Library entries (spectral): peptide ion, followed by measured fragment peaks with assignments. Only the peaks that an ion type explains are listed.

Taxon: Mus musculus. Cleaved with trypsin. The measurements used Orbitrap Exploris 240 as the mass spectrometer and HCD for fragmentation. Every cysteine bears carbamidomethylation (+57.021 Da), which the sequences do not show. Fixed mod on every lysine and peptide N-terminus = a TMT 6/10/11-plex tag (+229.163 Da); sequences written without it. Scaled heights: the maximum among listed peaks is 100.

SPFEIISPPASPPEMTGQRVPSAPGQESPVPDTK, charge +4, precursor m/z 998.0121
120.079 3 Imm-F
155.080 2 int. PG
157.095 7 int. SP-CO
169.095 3 int. PA
169.131 6 int. VP-CO
185.089 10 int. SP
195.110 4 int. PP
197.125 3 int. VP
213.084 3 int. PD
227.100 3 int. PE
230.166 20 cleaved tag
238.115 2 int. PAS-H2O
256.125 6 int. PAS
266.146 10 int. PPA
283.136 4 int. PGQ
289.203 2 a1
317.197 12 b1
324.150 3 int. PPE
336.196 2 y4-H2O^2+
345.199 9 y4^2+
353.176 17 int. SPPA
374.165 4 int. PFE
376.269 12 y1
412.176 5 int. PGQE
477.316 45 y2
487.248 2 int. PFEI
499.206 3 int. PGQES
533.318 3 a3
561.313 9 b3
592.340 9 y3
662.359 9 a4
671.382 3 y4-H2O
689.391 100 y4
690.354 59 b4
775.443 9 a5
788.458 7 y5
803.436 58 b5
878.770 4 y23^3+
885.509 23 y6
916.518 36 b6
972.538 6 y7
975.555 4 a7
985.536 15 b7-H2O
996.162 4 y27^3+
1003.548 46 b7
1101.583 2 y8
1126.557 3 b19^2+
1269.124 6 y22^2+
1317.651 5 y23^2+
1383.704 3 y11
Conf.: secure, 99%

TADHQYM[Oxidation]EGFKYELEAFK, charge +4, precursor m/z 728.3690
110.070 50 Imm-H
120.079 7 Imm-F
136.074 11 Imm-Y
215.136 2 int. EL-CO
230.166 33 cleaved tag
243.130 2 int. EL
266.120 2 int. HQ
327.669 21 b4^2+
331.213 3 b1
376.270 21 y1
382.692 7 b5-H2O^2+
391.697 53 b5^2+
402.249 5 b2
464.718 2 b6-NH3^2+
473.227 12 b6^2+
517.274 100 b3
523.336 23 y2
546.744 4 b7^2+
562.347 4 int. GFK
594.372 30 y3
611.263 3 b8^2+
626.336 14 a4
636.319 4 b4-H2O
639.775 3 b9^2+
650.360 2 int. KYE
654.331 58 b4
691.386 4 int. EGFK
692.324 2 b13^3+
705.402 4 y4-H2O
723.412 24 y4
725.405 3 int. GFKY
743.427 8 y8^2+
754.393 4 a5
782.386 10 b5
816.960 6 y9^2+
836.494 18 y5
845.471 17 y10^2+
900.984 6 y11-H2O^2+
909.990 13 y11^2+
917.453 3 a6
945.450 3 b6
947.523 2 y6-H2O
965.537 8 y6
1128.594 11 y7
Conf.: secure, 99%

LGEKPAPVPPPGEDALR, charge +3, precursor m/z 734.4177
158.090 4 y1-NH3
167.116 4 int. PP-CO
175.116 23 y1
195.110 5 int. PP
230.166 41 cleaved tag
284.120 3 int. PGE
315.254 7 a1
343.249 8 b1
359.235 33 y3
379.190 15 y7^2+
381.171 3 int. PPGE
399.145 3 int. PGED
427.715 30 y8^2+
443.785 33 b4^2+
457.233 3 y4-NH3
470.181 3 int. PGEDA
474.259 9 y4
476.241 14 y9^2+
478.222 4 int. PPPGE
492.311 8 b5^2+
496.196 10 int. PPGED
501.317 6 a3
526.347 2 int. KPA
527.829 94 b6^2+
529.310 18 b3
544.321 5 int. GEK
567.233 3 int. PPGEDA
576.355 17 b7^2+
593.247 9 int. PPPGED
625.888 52 b8^2+
660.320 9 y6
740.343 4 y7-NH3
757.371 48 y7
836.410 4 y8-H2O
836.969 3 y14^2+
837.398 9 y8-NH3
854.422 42 y8
858.566 6 a4
869.531 4 b4-NH3
886.561 15 b4
933.463 6 y9-H2O
934.449 13 y9-NH3
951.473 100 y9
983.613 2 b5
1026.654 9 a6
1050.541 6 y10
1054.649 14 b6
1147.591 27 y11
1218.625 4 y12
1222.773 16 a8
1250.768 10 b8
1315.678 19 y13
Conf.: secure, 99%

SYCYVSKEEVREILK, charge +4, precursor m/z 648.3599
133.041 14 Imm-C(cam)
136.074 60 Imm-Y
230.167 98 cleaved tag
289.203 10 a1
317.197 15 b1
324.096 7 int. YC
376.270 51 y1
452.264 6 a2
480.258 20 b2
489.352 51 y2
493.824 100 y6^2+
558.344 19 y7^2+
563.672 7 y10^3+
574.329 7 int. SKE
602.435 30 y3
612.293 9 a3
620.653 6 b11^3+
620.986 9 b11^3+ 13C
640.286 49 b3
644.106 6 precursor-NH3^4+
663.666 6 b12^3+
673.851 17 b7^2+
703.370 11 int. SKEE
704.387 6 y13^3+
713.464 7 y4-H2O
731.475 40 y4
738.372 27 b8^2+
758.745 17 y14^3+
775.352 11 a4
802.892 54 b9^2+
803.345 40 b4
836.496 8 y10-NH3^2+
845.005 20 y10^2+
852.424 9 b10^2+
870.545 12 y5-NH3
894.538 11 y11^2+
902.413 18 b5
921.962 12 b11-NH3^2+
969.613 6 y6-NH3
976.071 6 y12^2+
986.482 16 b12-NH3^2+
989.447 9 b6
1056.081 6 y13^2+
Conf.: secure, 99%